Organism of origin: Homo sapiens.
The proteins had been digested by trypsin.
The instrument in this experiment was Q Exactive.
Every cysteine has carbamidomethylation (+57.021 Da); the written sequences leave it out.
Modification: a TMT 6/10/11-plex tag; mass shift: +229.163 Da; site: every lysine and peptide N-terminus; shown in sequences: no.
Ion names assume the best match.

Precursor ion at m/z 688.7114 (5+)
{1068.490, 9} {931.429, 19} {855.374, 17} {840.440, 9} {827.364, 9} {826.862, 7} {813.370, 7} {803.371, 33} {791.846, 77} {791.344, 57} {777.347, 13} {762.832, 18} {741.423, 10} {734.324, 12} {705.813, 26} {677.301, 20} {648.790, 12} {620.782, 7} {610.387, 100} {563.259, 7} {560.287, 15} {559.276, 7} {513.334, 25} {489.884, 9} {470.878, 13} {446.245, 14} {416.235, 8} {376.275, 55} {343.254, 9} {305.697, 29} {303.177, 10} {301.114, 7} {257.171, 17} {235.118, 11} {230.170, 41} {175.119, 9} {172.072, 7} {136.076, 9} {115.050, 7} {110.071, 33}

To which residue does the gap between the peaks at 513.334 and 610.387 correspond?
The spacing comes out at 97.053. That corresponds to proline (P), residue mass 97.053.

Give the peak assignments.
610.387 -> y3; 791.846 -> b17++ M+1; 791.344 -> b17++; 376.275 -> y1; 230.170 -> intact tag; 803.371 -> b6; 110.071 -> immonium H; 305.697 -> y3++; 705.813 -> b14++; 513.334 -> y2; 677.301 -> b13++; 931.429 -> b7; 762.832 -> b16++; 257.171 -> y2++; 855.374 -> b19++; 560.287 -> b3; 446.245 -> b2; 648.790 -> b12++; 734.324 -> b15++; 235.118 -> int(PH); 1068.490 -> b8; 136.076 -> immonium Y; 827.364 -> b18++ M+1; 840.440 -> y5; 559.276 -> y7++; 301.114 -> int(DNA); 115.050 -> int(GG); 563.259 -> b9++; 826.862 -> b18++; 172.072 -> int(GGG)

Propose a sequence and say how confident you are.
TDNAGDQHGGGGGGGGGAGAAGGGGGGENYDDPHK
How sure: very strong

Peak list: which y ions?
y1, y2, y3, y5 and y7.

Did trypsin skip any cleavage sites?
The peptide contains none.

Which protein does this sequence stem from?
Heterogeneous nuclear ribonucleoprotein L (HNRNPL, P14866), residues 63 to 97.

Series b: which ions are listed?
b2, b3, b6, b7, b8, b9, b12, b13, b14, b15, b16, b17, b18 and b19.